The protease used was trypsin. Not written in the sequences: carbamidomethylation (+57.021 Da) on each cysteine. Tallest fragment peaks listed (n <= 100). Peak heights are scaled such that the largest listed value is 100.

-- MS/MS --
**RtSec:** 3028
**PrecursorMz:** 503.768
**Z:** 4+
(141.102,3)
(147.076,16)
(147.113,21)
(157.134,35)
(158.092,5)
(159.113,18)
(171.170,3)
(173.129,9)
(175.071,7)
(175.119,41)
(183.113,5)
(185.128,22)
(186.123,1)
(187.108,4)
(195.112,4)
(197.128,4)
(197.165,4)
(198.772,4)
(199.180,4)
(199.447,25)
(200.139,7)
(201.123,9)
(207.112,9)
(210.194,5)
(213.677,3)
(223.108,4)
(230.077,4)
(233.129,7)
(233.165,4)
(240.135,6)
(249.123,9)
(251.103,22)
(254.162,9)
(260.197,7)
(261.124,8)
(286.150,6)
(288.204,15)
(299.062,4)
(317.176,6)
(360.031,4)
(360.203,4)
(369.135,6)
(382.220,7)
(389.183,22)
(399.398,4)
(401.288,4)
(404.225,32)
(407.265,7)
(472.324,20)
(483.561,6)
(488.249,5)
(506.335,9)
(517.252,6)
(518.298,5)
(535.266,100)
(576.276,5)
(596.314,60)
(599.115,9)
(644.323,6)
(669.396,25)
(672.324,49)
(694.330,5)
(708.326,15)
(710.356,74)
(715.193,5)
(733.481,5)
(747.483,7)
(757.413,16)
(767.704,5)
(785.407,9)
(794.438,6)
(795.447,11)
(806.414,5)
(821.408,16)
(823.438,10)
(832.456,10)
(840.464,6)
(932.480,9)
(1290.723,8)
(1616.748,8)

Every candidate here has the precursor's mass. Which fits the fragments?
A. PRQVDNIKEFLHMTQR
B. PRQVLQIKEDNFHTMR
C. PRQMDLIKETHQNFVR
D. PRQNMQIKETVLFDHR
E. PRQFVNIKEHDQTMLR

A. Matching the b and y ions to the spectrum gives 11 for A, 3 for B, 3 for C, 3 for D and 4 for E.

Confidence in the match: firm
Ions assigned: 175.119: y1 | 404.225: y3 | 535.266: y4 | 672.324: y5 | 785.407: y6 | 932.480: y7 | 254.162: b2 | 382.220: b3 | 596.314: b5 | 710.356: b6 | 823.438: b7 | 158.092: y1-NH3 | 286.150: y2-NH3 | 517.252: y4-H2O | 806.414: b7-NH3 | 795.447: a7 | 230.077: internal DN | 518.298: internal IKEF